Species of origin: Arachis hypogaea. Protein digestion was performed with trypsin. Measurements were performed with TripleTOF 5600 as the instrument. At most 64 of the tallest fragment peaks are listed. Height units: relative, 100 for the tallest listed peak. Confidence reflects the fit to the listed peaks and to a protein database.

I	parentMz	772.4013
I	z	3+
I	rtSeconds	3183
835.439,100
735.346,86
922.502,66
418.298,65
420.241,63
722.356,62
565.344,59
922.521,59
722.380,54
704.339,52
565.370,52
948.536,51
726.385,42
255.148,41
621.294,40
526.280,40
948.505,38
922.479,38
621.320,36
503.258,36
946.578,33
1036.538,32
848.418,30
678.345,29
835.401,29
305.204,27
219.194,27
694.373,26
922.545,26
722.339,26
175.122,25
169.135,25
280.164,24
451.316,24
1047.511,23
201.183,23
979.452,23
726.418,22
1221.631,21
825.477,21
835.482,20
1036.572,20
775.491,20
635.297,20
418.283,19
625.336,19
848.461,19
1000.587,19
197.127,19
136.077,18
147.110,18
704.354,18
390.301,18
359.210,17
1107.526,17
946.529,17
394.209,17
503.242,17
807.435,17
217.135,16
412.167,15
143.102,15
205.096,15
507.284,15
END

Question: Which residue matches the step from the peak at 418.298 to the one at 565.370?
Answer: The gap comes to 147.072. The residue that fits is phenylalanine (F), residue mass 147.068.

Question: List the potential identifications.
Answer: (itraq8)-LFPLGNFDGAMITMGSSPR (probable)

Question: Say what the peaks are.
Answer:
y1: 175.12
y2-NH3: 255.15
y3: 359.21
a1: 390.30
b1: 418.30
y5: 503.26
b2: 565.37
y7: 735.35
b4: 775.49
y8: 848.42
b6: 946.58
y9: 979.45
y11: 1107.53